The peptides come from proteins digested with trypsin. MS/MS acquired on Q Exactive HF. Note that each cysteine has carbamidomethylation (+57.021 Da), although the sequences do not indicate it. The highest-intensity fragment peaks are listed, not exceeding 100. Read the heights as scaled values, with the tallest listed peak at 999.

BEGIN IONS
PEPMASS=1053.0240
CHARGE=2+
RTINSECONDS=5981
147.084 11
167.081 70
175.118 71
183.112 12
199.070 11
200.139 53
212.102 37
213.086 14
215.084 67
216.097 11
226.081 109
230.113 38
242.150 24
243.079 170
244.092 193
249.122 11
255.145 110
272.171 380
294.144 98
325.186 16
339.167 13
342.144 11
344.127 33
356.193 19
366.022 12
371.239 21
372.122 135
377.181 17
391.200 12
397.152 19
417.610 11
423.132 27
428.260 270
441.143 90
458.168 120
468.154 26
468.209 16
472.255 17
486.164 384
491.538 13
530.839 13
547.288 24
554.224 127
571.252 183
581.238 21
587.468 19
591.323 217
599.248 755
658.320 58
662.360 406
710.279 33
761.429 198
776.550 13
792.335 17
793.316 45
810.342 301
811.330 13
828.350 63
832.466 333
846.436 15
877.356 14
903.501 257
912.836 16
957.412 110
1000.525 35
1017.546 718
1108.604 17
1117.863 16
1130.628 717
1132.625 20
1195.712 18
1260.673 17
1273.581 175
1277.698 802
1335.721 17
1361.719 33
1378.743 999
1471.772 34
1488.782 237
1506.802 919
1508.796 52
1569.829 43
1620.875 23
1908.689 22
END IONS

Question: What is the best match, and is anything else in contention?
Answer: (pyro)-QMENIQTFLNAAVAYGVPR (confidence 99%)

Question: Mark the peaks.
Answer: 175.118 (y1), 272.171 (y2), 371.239 (y3), 428.260 (y4), 591.323 (y5), 662.360 (y6), 761.429 (y7), 832.466 (y8), 903.501 (y9), 1017.546 (y10), 1130.628 (y11), 1277.698 (y12), 1378.743 (y13), 1506.802 (y14), 243.079 (b2), 372.122 (b3), 486.164 (b4), 599.248 (b5), 828.350 (b7), 1273.581 (b11), 255.145 (y2-NH3), 1000.525 (y10-NH3), 1260.673 (y12-NH3), 1361.719 (y13-NH3), 1488.782 (y14-H2O), 468.154 (b4-H2O), 581.238 (b5-H2O), 710.279 (b6-NH3), 810.342 (b7-H2O), 811.330 (b7-NH3), 957.412 (b8-H2O), 215.084 (a2), 344.127 (a3), 458.168 (a4), 571.252 (a5), 212.102 (int(QT-H2O)), 216.097 (int(EN-CO)), 226.081 (int(EN-H2O)), 230.113 (int(QT)), 242.150 (int(IQ)), 244.092 (int(EN)), 249.122 (int(TF)), 356.193 (int(NIQ)), 377.181 (int(QTF))